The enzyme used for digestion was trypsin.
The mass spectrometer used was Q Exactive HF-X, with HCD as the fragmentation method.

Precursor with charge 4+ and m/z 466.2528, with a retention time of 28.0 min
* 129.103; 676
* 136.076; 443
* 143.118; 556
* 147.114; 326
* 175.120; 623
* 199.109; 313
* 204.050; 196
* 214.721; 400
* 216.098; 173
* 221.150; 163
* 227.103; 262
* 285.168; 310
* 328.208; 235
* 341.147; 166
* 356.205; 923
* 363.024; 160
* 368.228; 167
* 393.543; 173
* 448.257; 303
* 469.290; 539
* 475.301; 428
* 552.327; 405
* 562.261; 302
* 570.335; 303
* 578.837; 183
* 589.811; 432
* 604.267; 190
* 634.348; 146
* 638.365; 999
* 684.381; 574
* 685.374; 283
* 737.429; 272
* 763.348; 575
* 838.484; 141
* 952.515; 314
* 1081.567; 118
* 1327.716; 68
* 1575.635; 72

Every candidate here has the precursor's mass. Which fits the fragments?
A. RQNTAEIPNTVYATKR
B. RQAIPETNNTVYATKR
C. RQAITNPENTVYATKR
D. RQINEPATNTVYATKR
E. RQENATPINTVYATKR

It is C, RQAITNPENTVYATKR. Matched b and y ions: 7 for A, 9 for B, 14 for C, 7 for D and 7 for E.

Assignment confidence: 0.99
Interpreted peaks: 136.076 is imm Y, 175.120 is y1, 199.109 is internal-PE-CO, 216.098 is internal-TN, 227.103 is internal-PE, 285.168 is b2, 328.208 is a3, 341.147 is internal-NPE, 356.205 is b3, 393.543 is y10³⁺, 469.290 is b4, 475.301 is y4, 552.327 is b5-H2O, 570.335 is b5, 589.811 is y10²⁺, 638.365 is y5, 684.381 is b6, 737.429 is y6, 838.484 is y7, 952.515 is y8, 1081.567 is y9